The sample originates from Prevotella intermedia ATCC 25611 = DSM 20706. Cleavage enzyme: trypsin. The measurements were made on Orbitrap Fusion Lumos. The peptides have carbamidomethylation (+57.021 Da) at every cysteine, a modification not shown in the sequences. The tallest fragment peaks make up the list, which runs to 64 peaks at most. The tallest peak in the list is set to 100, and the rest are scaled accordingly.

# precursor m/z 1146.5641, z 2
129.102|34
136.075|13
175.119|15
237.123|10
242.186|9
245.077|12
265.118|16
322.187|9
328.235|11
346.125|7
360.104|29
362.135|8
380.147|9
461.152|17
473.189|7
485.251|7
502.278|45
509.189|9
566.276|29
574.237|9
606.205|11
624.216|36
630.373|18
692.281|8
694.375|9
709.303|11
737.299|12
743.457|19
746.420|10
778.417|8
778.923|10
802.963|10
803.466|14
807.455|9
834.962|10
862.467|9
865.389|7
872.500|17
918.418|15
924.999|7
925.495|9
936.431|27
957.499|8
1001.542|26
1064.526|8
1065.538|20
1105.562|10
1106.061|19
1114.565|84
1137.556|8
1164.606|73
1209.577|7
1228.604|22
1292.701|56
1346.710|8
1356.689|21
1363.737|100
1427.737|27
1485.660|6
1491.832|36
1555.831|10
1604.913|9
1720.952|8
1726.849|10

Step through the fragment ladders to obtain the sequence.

The precursor appears at m/z 1146.5641 with charge 2+; its neutral mass is 2291.114 Da.

y series, read from the C-terminus, starting from water plus a proton (19.018):
y1 175.119: +156.101 = R
y2 322.187: +147.068 = F
y4 566.276: +244.089 = a gap that fits D + E, or M(+15.99) + P (order open)
y5 694.375: +128.099 = K
y6 807.455: +113.080 = L/I
y8 1065.538: +258.083 = tentatively E + E
y9 1228.604: +163.066 = Y
y10 1356.689: +128.085 = K
y11 1427.737: +71.048 = A
y12 1555.831: +128.094 = K
Gap between the last y ion and the whole peptide (MH+): 736.29 = residues not identified by this step

Starting from a proton (1.007), the b series reads from the N-terminus:
b2 265.118: +264.111 = a gap that fits T + Y (order open)
b3 380.147: +115.029 = D
b4 509.189: +129.042 = E
b5 624.216: +115.027 = D
b6 737.299: +113.083 = L/I
b7 865.389: +128.090 = K
b8 936.431: +71.042 = A
b9 1064.526: +128.095 = K
b 1726.849: +662.323 = residues not identified by this step

Sequence with mass gaps: (264.111 Da)DEDLKAKY(258.083 Da)LK(244.089 Da)FR. L stands for leucine or isoleucine, which have the same mass.

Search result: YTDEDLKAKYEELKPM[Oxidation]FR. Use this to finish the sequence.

The gap of 264.111 is YT, calculated 264.111.
The gap of 258.083 is EE, calculated 258.085.
The gap of 244.089 is PM[Oxidation], calculated 244.088.
Whole peptide: calculated 2291.114 Da, measured 2291.114.

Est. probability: 0.99
Labelled peaks: 136.075 [imm(Y)]; 175.119 [y1]; 237.123 [a2]; 265.118 [b2]; 322.187 [y2]; 328.235 [internal-KAK]; 346.125 [internal-TDE]; 360.104 [internal-DED]; 362.135 [b3-H2O]; 380.147 [b3]; 461.152 [internal-TDED]; 473.189 [internal-DEDL]; 502.278 [y4-CH4SO]; 509.189 [b4]; 566.276 [y4]; 606.205 [b5-H2O]; 624.216 [b5]; 630.373 [y5-CH4SO]; 694.375 [y5]; 709.303 [a6]; 737.299 [b6]; 743.457 [y6-CH4SO]; 746.420 [y12-CH4SO^2+]; 778.417 [y12^2+]; 778.923 [y12^2+ isotope]; 802.963 [y13-CH4SO^2+]; 803.466 [y13-CH4SO^2+ isotope]; 807.455 [y6]; 834.962 [y13^2+]; 865.389 [b7]; 872.500 [y7-CH4SO]; 918.418 [b8-H2O]; 936.431 [b8]; 1001.542 [y8-CH4SO]; 1064.526 [b9]; 1065.538 [y8]; 1114.565 [prec-CH4SO^2+]; 1137.556 [prec-H2O^2+]; 1164.606 [y9-CH4SO]; 1209.577 [b10-H2O]; 1228.604 [y9]; 1292.701 [y10-CH4SO]; 1356.689 [y10]; 1363.737 [y11-CH4SO]; 1427.737 [y11]; 1491.832 [y12-CH4SO]; 1555.831 [y12]; 1604.913 [y13-CH4SO]; 1726.849 [b14]